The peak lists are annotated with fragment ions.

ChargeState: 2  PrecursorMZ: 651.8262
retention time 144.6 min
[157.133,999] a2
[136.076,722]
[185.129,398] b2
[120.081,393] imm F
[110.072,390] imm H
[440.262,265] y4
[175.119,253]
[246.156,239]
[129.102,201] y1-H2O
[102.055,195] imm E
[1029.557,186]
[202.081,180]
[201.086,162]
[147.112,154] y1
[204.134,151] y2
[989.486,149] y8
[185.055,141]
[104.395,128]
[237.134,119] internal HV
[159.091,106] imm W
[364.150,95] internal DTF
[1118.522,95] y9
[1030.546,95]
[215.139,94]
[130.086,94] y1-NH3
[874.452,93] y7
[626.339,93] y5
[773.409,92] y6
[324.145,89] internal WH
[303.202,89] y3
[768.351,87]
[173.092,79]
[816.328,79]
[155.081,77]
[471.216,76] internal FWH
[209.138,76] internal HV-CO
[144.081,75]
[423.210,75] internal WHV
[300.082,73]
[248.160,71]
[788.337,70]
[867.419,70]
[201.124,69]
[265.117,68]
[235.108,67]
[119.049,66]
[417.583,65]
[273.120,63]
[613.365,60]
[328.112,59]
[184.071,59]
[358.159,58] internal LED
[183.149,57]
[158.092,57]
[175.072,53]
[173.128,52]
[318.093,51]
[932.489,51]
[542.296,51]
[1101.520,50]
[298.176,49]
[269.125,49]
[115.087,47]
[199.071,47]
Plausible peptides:
1. ALEDTFWHVGK - 0.99
Theoretical neutral mass: 1301.6404 Da
Error: -2.0 ppm
Bond coverage: 9 of 10
Protein: 23S rRNA (uracil(1939)-C(5))-methyltransferase RlmD (rlmD, Q7WI42)
Position in protein: 93-103
Observed mass: 1301.638 Da
Order not shown by the fragments: A1-L2

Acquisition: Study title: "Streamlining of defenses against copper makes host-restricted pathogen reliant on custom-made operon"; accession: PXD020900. The sample derives from Bordetella bronchiseptica. Digestion enzyme: trypsin. Acquired on Q Exactive.